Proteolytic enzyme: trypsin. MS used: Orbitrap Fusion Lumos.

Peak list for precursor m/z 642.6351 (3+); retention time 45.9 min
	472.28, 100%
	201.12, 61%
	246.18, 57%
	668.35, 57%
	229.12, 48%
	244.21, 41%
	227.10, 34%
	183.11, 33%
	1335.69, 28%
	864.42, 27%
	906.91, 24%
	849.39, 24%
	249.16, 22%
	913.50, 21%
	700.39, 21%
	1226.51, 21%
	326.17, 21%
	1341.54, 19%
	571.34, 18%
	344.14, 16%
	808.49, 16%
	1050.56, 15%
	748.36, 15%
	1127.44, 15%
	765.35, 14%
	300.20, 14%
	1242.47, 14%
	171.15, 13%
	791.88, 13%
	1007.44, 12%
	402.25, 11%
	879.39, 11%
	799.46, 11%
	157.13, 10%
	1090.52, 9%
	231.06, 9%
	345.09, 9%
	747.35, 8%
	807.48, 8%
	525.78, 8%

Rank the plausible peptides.
  LDDSC(cam)PSTHNVEVPEVK (99%)

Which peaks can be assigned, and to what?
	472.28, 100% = y4
	201.12, 61% = a2
	246.18, 57% = y2
	668.35, 57% = y12²⁺
	229.12, 48% = b2
	244.21, 41% = unassigned
	227.10, 34% = int PE
	183.11, 33% = unassigned
	1335.69, 28% = y12
	864.42, 27% = unassigned
	906.91, 24% = y16²⁺
	849.39, 24% = y15²⁺
	249.16, 22% = unassigned
	913.50, 21% = y8
	700.39, 21% = y6
	1226.51, 21% = b11
	326.17, 21% = int EVP
	1341.54, 19% = unassigned
	571.34, 18% = y5
	344.14, 16% = b3
	808.49, 16% = unassigned
	1050.56, 15% = y9
	748.36, 15% = y13²⁺
	1127.44, 15% = b10
	765.35, 14% = unassigned
	300.20, 14% = unassigned
	1242.47, 14% = unassigned
	171.15, 13% = unassigned
	791.88, 13% = y14²⁺
	1007.44, 12% = unassigned
	402.25, 11% = unassigned
	879.39, 11% = unassigned
	799.46, 11% = y7
	157.13, 10% = unassigned
	1090.52, 9% = unassigned
	231.06, 9% = int DD
	345.09, 9% = unassigned
	747.35, 8% = unassigned
	807.48, 8% = unassigned
	525.78, 8% = y9²⁺

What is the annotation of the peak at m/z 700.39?
The ion y6 gives the peak at m/z 700.39; it corresponds to the last 6 residues (EVPEVK), charge 1+.

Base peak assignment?
The signal at m/z 472.28 corresponds to y4, namely the last 4 residues (PEVK), charge 1+.

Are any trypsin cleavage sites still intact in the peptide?
There are none.